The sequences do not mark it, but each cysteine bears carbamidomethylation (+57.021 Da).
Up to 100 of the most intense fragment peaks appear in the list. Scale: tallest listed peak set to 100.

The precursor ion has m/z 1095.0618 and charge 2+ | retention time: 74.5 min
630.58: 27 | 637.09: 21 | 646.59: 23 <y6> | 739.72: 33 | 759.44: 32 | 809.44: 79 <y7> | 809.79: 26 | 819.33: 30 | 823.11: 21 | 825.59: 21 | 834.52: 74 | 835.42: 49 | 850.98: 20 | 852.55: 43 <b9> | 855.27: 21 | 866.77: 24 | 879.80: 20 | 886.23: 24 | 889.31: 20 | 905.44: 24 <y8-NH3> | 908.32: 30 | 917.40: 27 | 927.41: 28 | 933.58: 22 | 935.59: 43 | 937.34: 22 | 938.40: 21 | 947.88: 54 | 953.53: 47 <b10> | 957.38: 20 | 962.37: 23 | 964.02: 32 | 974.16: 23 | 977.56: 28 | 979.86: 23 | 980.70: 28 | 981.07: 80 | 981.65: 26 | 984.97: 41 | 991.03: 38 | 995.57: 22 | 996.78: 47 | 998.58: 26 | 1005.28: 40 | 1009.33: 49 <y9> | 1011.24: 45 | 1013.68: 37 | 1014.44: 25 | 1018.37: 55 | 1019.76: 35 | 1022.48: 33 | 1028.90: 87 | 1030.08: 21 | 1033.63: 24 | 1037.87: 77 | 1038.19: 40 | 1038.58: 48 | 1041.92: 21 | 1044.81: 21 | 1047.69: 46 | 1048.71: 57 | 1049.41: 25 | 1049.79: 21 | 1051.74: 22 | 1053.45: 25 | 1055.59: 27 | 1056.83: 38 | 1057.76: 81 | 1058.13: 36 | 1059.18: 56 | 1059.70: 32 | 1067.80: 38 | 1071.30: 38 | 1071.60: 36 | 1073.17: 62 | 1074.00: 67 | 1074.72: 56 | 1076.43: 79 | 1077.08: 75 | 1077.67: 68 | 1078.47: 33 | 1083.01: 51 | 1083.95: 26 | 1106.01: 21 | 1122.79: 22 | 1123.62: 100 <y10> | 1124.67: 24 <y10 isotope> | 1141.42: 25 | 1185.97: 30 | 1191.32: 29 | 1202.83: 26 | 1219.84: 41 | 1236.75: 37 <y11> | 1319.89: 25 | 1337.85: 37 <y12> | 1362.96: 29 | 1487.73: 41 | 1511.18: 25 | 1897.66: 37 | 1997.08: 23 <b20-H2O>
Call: [-17.0265]-QLAGGLDTLTLNSLYDDGALR (90%)
Calculated monoisotopic mass: 2188.1012 Da | Matched intensity: 13% | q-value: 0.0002 | Neutral mass: 2188.109 Da | Order not fixed by the main ion series: Q1-L9, S13-L14, D16-R21

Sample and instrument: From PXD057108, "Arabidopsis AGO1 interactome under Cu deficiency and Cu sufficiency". The biological source of the sample is Arabidopsis thaliana. Experimental condition: strain: Col-0; material: seedlings; time: 12 days growth; extract: Strep-Tactin affinity purification of TST-AGO1 complexes. Digestion of the proteins employed trypsin. The fragmentation method was CID, and the measurements were made on Orbitrap Fusion. Low-resolution MS/MS; allow 0.5 m/z on fragment masses.